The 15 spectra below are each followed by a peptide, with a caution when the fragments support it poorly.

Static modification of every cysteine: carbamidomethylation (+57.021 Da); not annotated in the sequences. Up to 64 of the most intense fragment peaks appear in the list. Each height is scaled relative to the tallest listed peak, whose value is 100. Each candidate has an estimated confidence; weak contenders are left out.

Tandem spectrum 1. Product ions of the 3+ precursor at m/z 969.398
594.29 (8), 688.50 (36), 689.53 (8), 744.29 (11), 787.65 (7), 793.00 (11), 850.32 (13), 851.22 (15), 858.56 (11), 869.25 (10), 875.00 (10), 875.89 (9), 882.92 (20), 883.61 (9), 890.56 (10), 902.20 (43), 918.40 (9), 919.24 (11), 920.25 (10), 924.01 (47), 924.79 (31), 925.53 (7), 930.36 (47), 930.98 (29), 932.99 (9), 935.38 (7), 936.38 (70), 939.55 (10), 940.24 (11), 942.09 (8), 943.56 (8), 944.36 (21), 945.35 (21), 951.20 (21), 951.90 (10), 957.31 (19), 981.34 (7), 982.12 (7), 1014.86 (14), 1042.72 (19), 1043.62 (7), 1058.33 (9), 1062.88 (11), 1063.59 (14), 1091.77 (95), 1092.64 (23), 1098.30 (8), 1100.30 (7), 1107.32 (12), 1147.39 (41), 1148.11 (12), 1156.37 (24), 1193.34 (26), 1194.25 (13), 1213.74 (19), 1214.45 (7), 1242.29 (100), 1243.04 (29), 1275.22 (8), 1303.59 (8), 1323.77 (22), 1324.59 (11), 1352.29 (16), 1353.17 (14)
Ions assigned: 594.29: b(6) | 688.50: y(6) | 689.53: y(6) isotope | 787.65: y(7) | 793.00: y(14)²⁺ | 850.32: y(15)²⁺ or y(23)-H3PO4³⁺ | 858.56: y(8) | 875.00: y(16)-H3PO4²⁺ | 882.92: y(23)³⁺ | 918.40: b(17)-H3PO4²⁺ | 924.01: y(16)²⁺ | 925.53: b(9)-H2O | 936.38: parent-H3PO4³⁺ | 981.34: y(17)²⁺ | 1042.72: y(19)-H3PO4²⁺ | 1058.33: b(10) | 1062.88: y(18)²⁺ | 1091.77: y(19)²⁺ | 1156.37: y(20)²⁺ | 1213.74: y(21)²⁺ | 1242.29: y(22)²⁺ | 1323.77: y(23)²⁺ | 1352.29: y(24)²⁺
Peptide: SNGYGDEGYDFDDSDS(ph)EIAVGKENLK as its M+2 isotope
Posterior probability: 0.50
Other candidates: SNGYGDEGYDFDDS(ph)DSEIAVGKENLK as its M+2 isotope (confidence 0.50)
The site of the modification is ambiguous.

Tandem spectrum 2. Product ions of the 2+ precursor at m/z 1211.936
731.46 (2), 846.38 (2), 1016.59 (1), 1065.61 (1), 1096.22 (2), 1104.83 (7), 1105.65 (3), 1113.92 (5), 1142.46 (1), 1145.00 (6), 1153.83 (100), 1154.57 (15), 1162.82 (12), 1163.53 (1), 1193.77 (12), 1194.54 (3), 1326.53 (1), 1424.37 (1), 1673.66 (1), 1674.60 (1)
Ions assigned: 731.46: y(6) | 846.38: y(7) | 1162.82: parent-H3PO4²⁺ | 1326.53: y(11)-H3PO4
Peptide: EYGFEEDKS(ph)DS(ph)EDENDVVR as its M+1 isotope
Posterior probability: 0.90
Other candidates: none found
Share of listed intensity explained: 9% | Residues whose order the peaks leave open: E1-E12, E14-R19

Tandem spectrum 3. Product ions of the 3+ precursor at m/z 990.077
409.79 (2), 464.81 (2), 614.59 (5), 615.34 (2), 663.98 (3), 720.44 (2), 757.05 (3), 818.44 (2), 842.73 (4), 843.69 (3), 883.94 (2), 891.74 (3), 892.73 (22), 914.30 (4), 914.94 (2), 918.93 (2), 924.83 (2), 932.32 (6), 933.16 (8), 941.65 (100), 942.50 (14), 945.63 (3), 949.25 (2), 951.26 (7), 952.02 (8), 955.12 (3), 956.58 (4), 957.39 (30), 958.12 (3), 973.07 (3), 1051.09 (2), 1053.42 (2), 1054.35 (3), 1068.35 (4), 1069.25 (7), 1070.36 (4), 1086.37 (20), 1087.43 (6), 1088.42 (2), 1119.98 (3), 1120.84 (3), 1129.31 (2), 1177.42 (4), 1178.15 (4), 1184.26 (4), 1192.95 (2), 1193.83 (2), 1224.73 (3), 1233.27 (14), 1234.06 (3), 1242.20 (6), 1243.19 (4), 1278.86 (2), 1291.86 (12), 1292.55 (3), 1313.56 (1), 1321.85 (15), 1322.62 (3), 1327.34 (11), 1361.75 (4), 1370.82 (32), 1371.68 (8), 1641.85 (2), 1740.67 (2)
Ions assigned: 663.98: y(10)²⁺ | 720.44: y(6)-H3PO4 | 818.44: y(6) | 883.94: y(15)-H2O²⁺ | 892.73: y(15)²⁺ or y(16)-H3PO4²⁺ | 933.16: y(16)-NH3²⁺ | 941.65: y(16)²⁺ | 957.39: parent-H3PO4³⁺ | 1086.37: b(10) | 1087.43: b(10) isotope | 1119.98: y(19)²⁺ | 1129.31: y(9)-H3PO4 | 1177.42: y(20)²⁺ | 1192.95: y(21)-H3PO4²⁺ | 1233.27: y(21)-H2O²⁺ | 1242.20: y(21)²⁺ | 1291.86: y(22)²⁺ | 1321.85: y(24)-H3PO4²⁺ | 1327.34: y(23)²⁺ | 1370.82: y(24)²⁺ | 1641.85: b(16) | 1740.67: b(17)
Peptide: NISAVEDDEIPTGNGEVS(ph)NQPS(ph)QNHR as its M+1 isotope
Posterior probability: 0.90
Other candidates: none found
Share of listed intensity explained: 66% | Residues whose order the peaks leave open: N1-I2, D8-I10, P11-E16, S18-Q20, P21-R26

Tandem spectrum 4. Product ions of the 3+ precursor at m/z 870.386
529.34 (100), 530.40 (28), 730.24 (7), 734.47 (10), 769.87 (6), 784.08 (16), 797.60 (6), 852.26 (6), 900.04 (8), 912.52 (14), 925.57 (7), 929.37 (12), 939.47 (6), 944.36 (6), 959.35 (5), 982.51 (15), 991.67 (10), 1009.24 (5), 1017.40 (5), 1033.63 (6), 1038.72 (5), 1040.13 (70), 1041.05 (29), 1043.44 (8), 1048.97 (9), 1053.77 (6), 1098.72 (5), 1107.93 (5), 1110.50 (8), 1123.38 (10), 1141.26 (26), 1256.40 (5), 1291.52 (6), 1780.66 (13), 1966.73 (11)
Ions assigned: 529.34: y(4) | 530.40: y(4) isotope | 734.47: y(13)²⁺ | 784.08: y(14)²⁺ | 900.04: b(16)²⁺ | 929.37: b(8) | 939.47: b(17)-H2O²⁺ | 944.36: b(9)-H3PO4 | 991.67: b(19)-H3PO4²⁺ | 1040.13: b(20)-H3PO4²⁺ or b(19)²⁺ | 1043.44: b(10)-H3PO4 | 1110.50: y(10) | 1123.38: b(10)-H2O | 1141.26: b(10) | 1256.40: b(11) | 1780.66: b(16)-H2O | 1966.73: b(18)
Peptide: TDDS(ph)DDSLLVDELDQGPAIPWAR as its M+1 isotope
Posterior probability: 0.45
Other candidates: TDDSDDS(ph)LLVDELDQGPAIPWAR as its M+1 isotope (confidence 0.30); T(ph)DDSDDSLLVDELDQGPAIPWAR as its M+1 isotope (confidence 0.15)
The site of the modification is ambiguous.

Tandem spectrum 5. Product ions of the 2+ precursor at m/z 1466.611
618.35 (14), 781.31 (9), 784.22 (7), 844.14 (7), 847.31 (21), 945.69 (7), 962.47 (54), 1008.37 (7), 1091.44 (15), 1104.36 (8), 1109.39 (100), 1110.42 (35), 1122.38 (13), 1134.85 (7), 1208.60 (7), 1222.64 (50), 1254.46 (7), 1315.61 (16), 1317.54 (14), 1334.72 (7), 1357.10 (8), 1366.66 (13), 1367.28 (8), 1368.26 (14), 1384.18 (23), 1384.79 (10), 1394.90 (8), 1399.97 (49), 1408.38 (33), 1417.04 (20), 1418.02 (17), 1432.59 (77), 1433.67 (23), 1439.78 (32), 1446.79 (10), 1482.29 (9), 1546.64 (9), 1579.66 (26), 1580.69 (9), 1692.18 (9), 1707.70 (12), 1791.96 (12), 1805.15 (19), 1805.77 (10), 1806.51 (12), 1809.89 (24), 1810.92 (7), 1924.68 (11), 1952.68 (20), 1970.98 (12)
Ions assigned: 618.35: y(5) | 781.31: b(7)-H3PO4 | 847.31: y(7) | 962.47: y(8) | 1091.44: y(18)²⁺ or y(9)-H2O | 1104.36: b(9)-H2O | 1109.39: y(9) | 1110.42: y(9) isotope | 1122.38: b(9) | 1134.85: y(19)²⁺ | 1208.60: y(20)²⁺ | 1222.64: y(10) | 1254.46: b(11)-H3PO4 | 1417.04: parent-H3PO4²⁺ | 1432.59: y(12) | 1433.67: y(12) isotope | 1579.66: y(13) or b(13)-NH3 | 1805.77: b(15)-NH3 | 1809.89: y(15) | 1810.92: y(15) isotope | 1952.68: b(16)-NH3
Peptide: QGYS(ph)FSEQDDDFPLIFDTQENEKV as its M+1 isotope
Posterior probability: 0.80
Other candidates: QGYSFS(ph)EQDDDFPLIFDTQENEKV as its M+1 isotope (confidence 0.15)
The site of the modification is ambiguous.

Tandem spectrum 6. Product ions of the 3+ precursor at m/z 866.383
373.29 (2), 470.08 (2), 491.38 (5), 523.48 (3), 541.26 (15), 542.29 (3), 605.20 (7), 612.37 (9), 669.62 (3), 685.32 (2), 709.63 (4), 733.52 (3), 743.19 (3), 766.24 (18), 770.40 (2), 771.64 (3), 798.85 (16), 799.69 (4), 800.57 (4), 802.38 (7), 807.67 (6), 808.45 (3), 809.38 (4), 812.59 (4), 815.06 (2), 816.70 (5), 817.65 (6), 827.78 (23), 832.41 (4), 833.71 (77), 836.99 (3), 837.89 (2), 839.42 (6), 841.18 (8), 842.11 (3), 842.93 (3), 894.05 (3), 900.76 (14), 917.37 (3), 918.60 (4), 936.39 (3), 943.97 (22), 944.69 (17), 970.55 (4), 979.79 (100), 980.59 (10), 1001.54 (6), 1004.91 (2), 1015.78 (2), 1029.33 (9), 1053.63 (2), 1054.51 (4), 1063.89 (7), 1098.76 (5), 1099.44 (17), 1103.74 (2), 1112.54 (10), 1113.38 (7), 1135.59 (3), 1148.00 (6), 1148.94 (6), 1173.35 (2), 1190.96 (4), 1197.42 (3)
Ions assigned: 373.29: b(4) | 491.38: y(5) | 541.26: b(6)-H3PO4 | 542.29: b(6)-H3PO4 isotope | 612.37: b(7)-H3PO4 | 770.40: b(9)-H3PO4 | 802.38: y(8) | 833.71: parent-H3PO4³⁺ | 900.76: y(16)²⁺ | 917.37: y(9) | 943.97: y(17)²⁺ | 979.79: y(18)²⁺ | 1029.33: y(19)²⁺ | 1099.44: y(21)-H3PO4²⁺ | 1112.54: y(20)²⁺ or b(11) | 1148.00: y(21)²⁺
Peptide: SDVAS(ph)VASADEFEYKDPVDGSISK as its M+1 isotope
Posterior probability: 0.90
Other candidates: none found
Share of listed intensity explained: 54% | Residues whose order the peaks leave open: S1-V3, A9-K15, P17-D19, G20-K24

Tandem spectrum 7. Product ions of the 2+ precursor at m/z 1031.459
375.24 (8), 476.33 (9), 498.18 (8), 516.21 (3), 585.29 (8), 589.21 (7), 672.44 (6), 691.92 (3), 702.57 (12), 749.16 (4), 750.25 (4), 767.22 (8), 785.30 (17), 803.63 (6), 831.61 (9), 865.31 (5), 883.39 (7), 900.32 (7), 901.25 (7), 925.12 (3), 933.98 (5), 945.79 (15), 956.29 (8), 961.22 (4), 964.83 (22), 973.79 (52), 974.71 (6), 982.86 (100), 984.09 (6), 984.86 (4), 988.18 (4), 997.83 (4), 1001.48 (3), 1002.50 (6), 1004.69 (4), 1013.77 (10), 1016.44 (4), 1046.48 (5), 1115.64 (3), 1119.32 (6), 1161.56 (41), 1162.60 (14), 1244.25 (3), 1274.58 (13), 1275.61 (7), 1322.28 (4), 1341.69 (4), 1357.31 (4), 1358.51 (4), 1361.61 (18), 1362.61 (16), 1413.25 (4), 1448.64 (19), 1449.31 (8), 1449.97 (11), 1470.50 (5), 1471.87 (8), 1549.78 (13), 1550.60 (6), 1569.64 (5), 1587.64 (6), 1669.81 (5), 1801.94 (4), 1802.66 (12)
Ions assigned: 375.24: y(3) | 476.33: y(4) | 516.21: b(5)-H3PO4 | 589.21: y(5) | 702.57: y(6) | 831.61: y(7) | 883.39: b(8)-H2O | 945.79: y(8) | 982.86: parent-H3PO4²⁺ | 1016.44: b(9) | 1046.48: y(9) | 1161.56: y(10) | 1162.60: y(10) isotope | 1274.58: y(11) | 1275.61: y(11) isotope | 1361.61: y(12) | 1362.61: y(12) isotope | 1448.64: y(13) | 1549.78: y(14) | 1550.60: y(14) isotope | 1569.64: b(14)-NH3 | 1669.81: b(15)-H2O | 1802.66: b(16)
Peptide: SS(ph)EETSSIDTNELITDLK
Posterior probability: 0.55
Other candidates: S(ph)SEETSSIDTNELITDLK (confidence 0.45)
The site of the modification is ambiguous.

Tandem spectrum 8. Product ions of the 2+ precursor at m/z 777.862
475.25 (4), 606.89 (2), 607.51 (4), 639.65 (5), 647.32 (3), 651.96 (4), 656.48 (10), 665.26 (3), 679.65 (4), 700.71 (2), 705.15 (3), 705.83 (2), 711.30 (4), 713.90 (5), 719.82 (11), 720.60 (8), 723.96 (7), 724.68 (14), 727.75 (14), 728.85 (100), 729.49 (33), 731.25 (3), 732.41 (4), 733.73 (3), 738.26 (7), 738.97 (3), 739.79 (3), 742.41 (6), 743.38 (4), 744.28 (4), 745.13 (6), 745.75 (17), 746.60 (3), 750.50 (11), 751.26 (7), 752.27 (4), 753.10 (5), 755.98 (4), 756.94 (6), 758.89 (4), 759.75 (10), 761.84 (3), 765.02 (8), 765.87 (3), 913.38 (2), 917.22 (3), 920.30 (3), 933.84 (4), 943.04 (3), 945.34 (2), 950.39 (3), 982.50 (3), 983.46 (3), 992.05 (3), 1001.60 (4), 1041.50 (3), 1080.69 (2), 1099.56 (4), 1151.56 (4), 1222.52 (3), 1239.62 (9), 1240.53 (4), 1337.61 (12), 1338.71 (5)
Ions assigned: 475.25: y(5) | 656.48: y(12)²⁺ | 728.85: parent-H3PO4²⁺ | 982.50: b(10)-H3PO4 | 1001.60: y(10)-H3PO4 | 1099.56: y(10) | 1151.56: b(11) | 1222.52: b(12) | 1239.62: b(13)-H3PO4 | 1240.53: b(13)-H3PO4 isotope | 1337.61: b(13) | 1338.71: b(13) isotope
Peptide: AGDVIGT(ph)RTEAADAK
Posterior probability: 0.65
Other candidates: AGDVIGTRT(ph)EAADAK (confidence 0.30)
The site of the modification is ambiguous.

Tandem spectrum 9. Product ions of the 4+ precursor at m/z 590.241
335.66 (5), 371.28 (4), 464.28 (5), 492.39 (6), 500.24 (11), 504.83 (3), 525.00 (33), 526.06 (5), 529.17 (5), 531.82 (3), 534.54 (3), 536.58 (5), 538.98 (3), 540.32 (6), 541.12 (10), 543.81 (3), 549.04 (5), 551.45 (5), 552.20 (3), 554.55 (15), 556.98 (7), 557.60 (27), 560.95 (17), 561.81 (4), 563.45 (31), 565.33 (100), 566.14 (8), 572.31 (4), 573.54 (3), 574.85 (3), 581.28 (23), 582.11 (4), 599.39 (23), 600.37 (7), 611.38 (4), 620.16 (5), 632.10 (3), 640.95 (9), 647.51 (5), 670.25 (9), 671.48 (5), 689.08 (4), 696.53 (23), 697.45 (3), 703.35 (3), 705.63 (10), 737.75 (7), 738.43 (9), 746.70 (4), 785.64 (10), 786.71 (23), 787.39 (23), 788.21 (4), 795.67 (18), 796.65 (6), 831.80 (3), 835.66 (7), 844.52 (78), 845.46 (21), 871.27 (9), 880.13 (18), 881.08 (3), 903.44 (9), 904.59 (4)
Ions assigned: 371.28: b(3) | 500.24: b(4) | 525.00: y(11)³⁺ | 563.45: y(12)³⁺ | 565.33: parent-H3PO4⁴⁺ | 599.39: b(5) | 600.37: b(5) isotope | 640.95: y(9)²⁺ | 670.25: b(6) | 705.63: y(10)²⁺ | 786.71: y(11)²⁺ | 844.52: y(12)²⁺ | 880.13: y(13)²⁺
Peptide: KEIEVADYES(ph)S(ph)DEDRHFK as its M+1 isotope
Posterior probability: 0.90
Other candidates: none found
Share of listed intensity explained: 48% | Residues whose order the peaks leave open: K1-I3, S10-K18

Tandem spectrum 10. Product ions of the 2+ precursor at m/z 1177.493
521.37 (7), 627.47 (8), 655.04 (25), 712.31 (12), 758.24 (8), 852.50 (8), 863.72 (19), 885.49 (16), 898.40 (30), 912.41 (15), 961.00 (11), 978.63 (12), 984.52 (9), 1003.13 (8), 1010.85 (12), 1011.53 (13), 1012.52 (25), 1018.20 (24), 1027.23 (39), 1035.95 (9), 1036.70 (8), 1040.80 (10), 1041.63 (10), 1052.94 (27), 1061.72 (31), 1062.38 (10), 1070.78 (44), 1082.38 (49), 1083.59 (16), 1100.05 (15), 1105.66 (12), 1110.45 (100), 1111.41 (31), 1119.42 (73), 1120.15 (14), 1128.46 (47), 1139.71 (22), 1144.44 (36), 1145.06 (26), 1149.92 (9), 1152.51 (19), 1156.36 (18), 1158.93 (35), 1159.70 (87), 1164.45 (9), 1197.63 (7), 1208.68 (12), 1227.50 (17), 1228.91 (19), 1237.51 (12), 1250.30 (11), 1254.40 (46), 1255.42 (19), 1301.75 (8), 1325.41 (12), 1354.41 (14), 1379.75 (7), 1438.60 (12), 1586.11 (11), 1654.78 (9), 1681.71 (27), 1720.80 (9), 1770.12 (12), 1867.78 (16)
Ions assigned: 712.31: b(8)-NH3 | 885.49: y(7) or y(16)-H3PO4²⁺ | 898.40: b(9)-NH3 | 978.63: b(19)²⁺ | 1011.53: b(10)-NH3 | 1012.52: y(9)-H3PO4 or y(18)²⁺ | 1035.95: b(20)²⁺ or y(20)-H3PO4²⁺ | 1070.78: b(21)-H3PO4²⁺ | 1110.45: y(9) | 1111.41: y(9) isotope | 1119.42: b(21)²⁺ | 1128.46: parent-H3PO4²⁺ | 1156.36: y(11)-H3PO4 or b(12) | 1197.63: y(10) | 1227.50: y(12)-H3PO4 | 1237.51: y(11)-NH3 | 1254.40: y(11) | 1255.42: y(11) isotope | 1325.41: y(12) | 1438.60: y(13) | 1681.71: y(15) | 1867.78: y(16)
Peptide: QGSGGVWGWLAGSPQEKDDDS(ph)P as its M+1 isotope
Posterior probability: 0.50
Other candidates: QGSGGVWGWLAGS(ph)PQEKDDDSP as its M+1 isotope (confidence 0.50)
The site of the modification is ambiguous.

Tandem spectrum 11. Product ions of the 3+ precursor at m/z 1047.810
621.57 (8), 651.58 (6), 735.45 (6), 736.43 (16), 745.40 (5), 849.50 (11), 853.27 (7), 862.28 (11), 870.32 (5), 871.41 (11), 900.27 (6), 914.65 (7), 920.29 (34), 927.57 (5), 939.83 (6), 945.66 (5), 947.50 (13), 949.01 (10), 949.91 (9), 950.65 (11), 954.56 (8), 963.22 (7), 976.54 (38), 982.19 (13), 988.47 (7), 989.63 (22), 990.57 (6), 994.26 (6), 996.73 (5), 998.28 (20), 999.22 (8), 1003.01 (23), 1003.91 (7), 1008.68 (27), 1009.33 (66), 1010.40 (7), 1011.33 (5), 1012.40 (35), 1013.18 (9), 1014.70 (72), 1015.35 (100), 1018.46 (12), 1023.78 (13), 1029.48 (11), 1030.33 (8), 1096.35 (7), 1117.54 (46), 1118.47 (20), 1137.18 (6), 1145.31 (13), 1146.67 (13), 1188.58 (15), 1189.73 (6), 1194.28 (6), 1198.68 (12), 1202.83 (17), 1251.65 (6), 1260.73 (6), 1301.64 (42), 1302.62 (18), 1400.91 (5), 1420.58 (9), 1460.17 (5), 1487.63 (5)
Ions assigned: 735.45: y(15)-H3PO4²⁺ | 736.43: y(8) | 745.40: b(6) | 849.50: y(9) | 914.65: b(18)²⁺ | 920.29: y(19)²⁺ | 947.50: b(8) | 949.01: b(19)-H3PO4²⁺ | 950.65: y(10) | 998.28: b(19)²⁺ | 1012.40: y(21)²⁺ | 1014.70: parent-H3PO4³⁺ | 1018.46: b(9) | 1117.54: b(10) | 1118.47: b(10) isotope | 1146.67: y(12) | 1188.58: b(11) | 1189.73: b(11) isotope | 1198.68: y(25)²⁺ | 1251.65: b(24)-H2O²⁺ | 1260.73: b(24)²⁺ | 1301.64: b(12) | 1302.62: b(12) isotope | 1460.17: b(29)-H2O²⁺
Peptide: KKDEEDTTAVAIGGSAS(ph)SS(ph)PVTLN(deam)GGGFVGK as its M+1 isotope
Posterior probability: 0.80
Other candidates: none found

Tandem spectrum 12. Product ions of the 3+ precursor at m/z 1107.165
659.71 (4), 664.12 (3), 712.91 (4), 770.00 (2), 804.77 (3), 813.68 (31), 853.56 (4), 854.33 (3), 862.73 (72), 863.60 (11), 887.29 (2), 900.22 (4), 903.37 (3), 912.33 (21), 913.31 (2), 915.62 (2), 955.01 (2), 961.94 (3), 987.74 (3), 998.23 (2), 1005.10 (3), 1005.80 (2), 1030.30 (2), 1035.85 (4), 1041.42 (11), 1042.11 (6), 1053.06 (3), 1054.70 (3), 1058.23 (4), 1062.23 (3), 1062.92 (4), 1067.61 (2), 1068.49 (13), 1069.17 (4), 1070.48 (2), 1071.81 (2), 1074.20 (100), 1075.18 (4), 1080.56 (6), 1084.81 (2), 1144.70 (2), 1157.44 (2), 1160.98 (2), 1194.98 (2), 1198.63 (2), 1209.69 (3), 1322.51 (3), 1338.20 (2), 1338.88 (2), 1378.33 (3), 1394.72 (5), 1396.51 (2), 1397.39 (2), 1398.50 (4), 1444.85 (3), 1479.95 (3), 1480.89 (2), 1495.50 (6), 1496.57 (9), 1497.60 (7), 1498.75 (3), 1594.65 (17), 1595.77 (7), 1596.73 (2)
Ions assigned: 813.68: y(14)²⁺ or y(15)-H3PO4²⁺ | 862.73: y(15)²⁺ | 912.33: y(16)²⁺ or y(17)-H3PO4²⁺ | 1005.10: y(19)-H3PO4²⁺ | 1068.49: y(28)³⁺ | 1074.20: parent-H3PO4³⁺ | 1144.70: y(10) | 1322.51: y(23)²⁺ | 1394.72: b(25)-H3PO4²⁺ | 1396.51: b(12) | 1444.85: y(25)²⁺ | 1495.50: b(13) | 1496.57: b(14)-H3PO4 | 1497.60: b(14)-H3PO4 isotope | 1594.65: b(14) | 1595.77: b(14) isotope
Peptide: DNEADEKIS(ph)EGQVVPSDS(ph)LEDKLNLGLSR as its M+2 isotope
Posterior probability: 0.65
Other candidates: DNEADEKIS(ph)EGQVVPSDSLEDKLNLGLS(ph)R as its M+2 isotope (confidence 0.20); DNEADEKIS(ph)EGQVVPS(ph)DSLEDKLNLGLSR as its M+2 isotope (confidence 0.10)
The site of the modification is ambiguous.

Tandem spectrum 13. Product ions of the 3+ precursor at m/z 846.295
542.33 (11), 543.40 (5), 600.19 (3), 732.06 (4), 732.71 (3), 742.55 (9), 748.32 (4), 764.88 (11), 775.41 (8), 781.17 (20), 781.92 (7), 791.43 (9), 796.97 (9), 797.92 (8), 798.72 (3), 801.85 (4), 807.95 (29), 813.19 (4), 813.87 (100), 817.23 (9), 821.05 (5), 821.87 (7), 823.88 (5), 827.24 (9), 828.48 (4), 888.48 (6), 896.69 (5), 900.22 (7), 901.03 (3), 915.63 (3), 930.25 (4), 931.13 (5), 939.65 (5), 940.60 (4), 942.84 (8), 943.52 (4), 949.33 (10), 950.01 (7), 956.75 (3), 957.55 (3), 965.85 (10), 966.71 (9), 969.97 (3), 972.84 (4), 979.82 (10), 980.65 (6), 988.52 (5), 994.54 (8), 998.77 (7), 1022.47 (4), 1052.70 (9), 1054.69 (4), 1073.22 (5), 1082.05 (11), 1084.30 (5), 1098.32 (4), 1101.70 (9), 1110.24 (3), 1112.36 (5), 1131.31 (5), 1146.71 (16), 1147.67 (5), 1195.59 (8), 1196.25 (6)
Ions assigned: 542.33: y(5) | 543.40: y(5) isotope | 742.55: y(12)-H3PO4²⁺ | 764.88: b(20)-H3PO4³⁺ | 791.43: y(12)²⁺ | 813.87: parent-H3PO4³⁺ | 949.33: b(16)-H3PO4²⁺ | 979.82: y(15)²⁺ | 1052.70: y(18)-H3PO4²⁺ | 1082.05: b(19)-H3PO4²⁺ | 1101.70: y(18)²⁺ | 1146.71: b(20)-H3PO4²⁺ | 1195.59: b(20)²⁺
Peptide: GYDGADS(ph)PIRES(ph)PS(ph)RS(ph)PPAEE
Posterior probability: 0.50
Other candidates: GYDGADS(ph)PLRES(ph)PS(ph)RS(ph)PPAEE (confidence 0.50)
I/L variants: identical fragment masses.

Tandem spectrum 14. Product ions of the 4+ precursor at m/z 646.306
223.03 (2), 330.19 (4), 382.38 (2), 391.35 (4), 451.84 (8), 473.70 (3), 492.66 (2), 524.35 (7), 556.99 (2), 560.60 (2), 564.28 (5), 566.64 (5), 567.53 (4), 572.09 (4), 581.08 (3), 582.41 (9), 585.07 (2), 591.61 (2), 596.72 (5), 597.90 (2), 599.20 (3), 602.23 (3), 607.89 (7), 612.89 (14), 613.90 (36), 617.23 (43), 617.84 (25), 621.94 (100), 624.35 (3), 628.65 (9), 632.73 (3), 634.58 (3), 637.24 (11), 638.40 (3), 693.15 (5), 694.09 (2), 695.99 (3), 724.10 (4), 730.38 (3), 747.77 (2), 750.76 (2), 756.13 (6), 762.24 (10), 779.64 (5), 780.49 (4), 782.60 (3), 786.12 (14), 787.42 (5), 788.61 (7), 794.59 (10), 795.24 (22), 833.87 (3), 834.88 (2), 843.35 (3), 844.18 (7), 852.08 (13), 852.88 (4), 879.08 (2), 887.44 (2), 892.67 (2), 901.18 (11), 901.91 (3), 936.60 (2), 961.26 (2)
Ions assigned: 582.41: y(5) | 621.94: parent-H3PO4⁴⁺ | 628.65: y(11)²⁺ | 787.42: b(8) | 794.59: b(15)-H3PO4²⁺ or y(21)³⁺ | 843.35: b(15)²⁺ | 852.08: b(16)-H3PO4²⁺ | 887.44: b(17)-H3PO4²⁺ | 901.18: b(16)²⁺
Peptide: AENGKTADS(ph)DKEETEDAKPLKPK as its M+1 isotope
Posterior probability: 0.70
Other candidates: AENGKT(ph)ADSDKEETEDAKPLKPK as its M+1 isotope (confidence 0.05); AENGKTADSDKEET(ph)EDAKPLKPK as its M+1 isotope (confidence 0.05)
The site of the modification is ambiguous.

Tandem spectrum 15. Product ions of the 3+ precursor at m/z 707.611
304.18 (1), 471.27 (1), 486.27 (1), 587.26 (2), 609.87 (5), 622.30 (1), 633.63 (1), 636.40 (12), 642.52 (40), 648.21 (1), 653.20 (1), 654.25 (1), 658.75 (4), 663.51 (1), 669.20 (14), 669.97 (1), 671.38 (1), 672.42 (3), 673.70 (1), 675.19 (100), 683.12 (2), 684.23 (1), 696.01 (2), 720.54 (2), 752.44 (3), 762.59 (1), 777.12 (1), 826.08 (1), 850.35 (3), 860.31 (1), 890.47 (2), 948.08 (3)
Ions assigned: 636.40: b(11)²⁺ | 752.44: y(6)-H3PO4 | 850.35: y(6) | 948.08: y(16)-H3PO4²⁺
Peptide: KSNDDDSKS(ph)TIS(ph)VLS(ph)ER
Posterior probability: 0.50
Other candidates: KS(ph)NDDDSKSTIS(ph)VLS(ph)ER (confidence 0.25); KSNDDDSKST(ph)IS(ph)VLS(ph)ER (confidence 0.10); KSNDDDS(ph)KSTIS(ph)VLS(ph)ER (confidence 0.05)
The site of the modification is ambiguous.

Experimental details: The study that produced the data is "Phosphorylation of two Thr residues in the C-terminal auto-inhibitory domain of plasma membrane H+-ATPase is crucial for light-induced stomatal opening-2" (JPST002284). Biological source: Arabidopsis thaliana. Cleavage enzyme: trypsin. Spectra from LTQ Orbitrap. The fragment scans are low resolution (about ±0.5 m/z).